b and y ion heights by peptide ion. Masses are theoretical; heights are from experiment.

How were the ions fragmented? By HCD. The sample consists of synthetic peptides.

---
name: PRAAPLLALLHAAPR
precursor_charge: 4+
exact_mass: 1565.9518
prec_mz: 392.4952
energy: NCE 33
Mz: [163.103,175.119,198.621,247.148,254.161,272.172,276.156,303.690,325.198,332.698,343.209,389.240,396.235,414.246,424.759,481.301,493.288,537.843,551.305,606.372,664.389,719.456,777.473,790.493,848.510]
intensity: [20,44,126,430,76,72,590,22,68,198,157,135,999,569,315,187,35,22,551,421,265,25,94,9,67]
ion: ["b(3)++","y(1)+","b(4)++","b(5)++","b(2)+","y(2)+","y(5)++","b(6)++","b(3)+","y(6)++","y(3)+","y(7)++","b(4)+","y(4)+","y(8)++","y(9)++","b(5)+","y(10)++","y(5)+","b(6)+","y(6)+","b(7)+","y(7)+","b(8)+","y(8)+"]

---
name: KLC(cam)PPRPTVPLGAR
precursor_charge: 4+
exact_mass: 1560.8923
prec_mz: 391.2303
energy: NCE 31
Mz: [175.119,201.612,242.186,246.156,257.161,303.178,306.695,376.715,402.217,416.262,425.242,475.766,513.314,525.300,630.368,752.424,849.476,950.524]
intensity: [339,9,79,33,448,999,13,53,106,651,11,474,577,615,10,15,14,32]
ion: ["y(1)+","b(3)++","b(2)+","y(2)+","y(5)++","y(3)+","y(6)++","b(6)++","b(3)+","y(4)+","b(7)++","b(8)++","y(5)+","b(9)++","b(11)++","b(6)+","b(7)+","b(8)+"]

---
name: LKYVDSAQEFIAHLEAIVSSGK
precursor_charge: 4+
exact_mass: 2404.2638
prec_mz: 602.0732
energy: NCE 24
Mz: [242.186,378.198,389.211,453.240,477.267,517.761,520.790,543.626,556.309,612.851,619.345,686.385,750.906,777.414,790.430,814.936,903.515,905.473,908.467]
intensity: [124,178,103,273,115,80,126,229,347,381,123,706,999,302,114,500,81,124,119]
ion: ["b(2)+","y(4)+","b(7)++","b(8)++","y(5)+","b(9)++","y(10)++","y(15)+++","y(11)++","y(12)++","b(5)+","y(13)++","y(14)++","b(7)+","y(8)+","y(15)++","y(9)+","b(8)+","b(16)++"]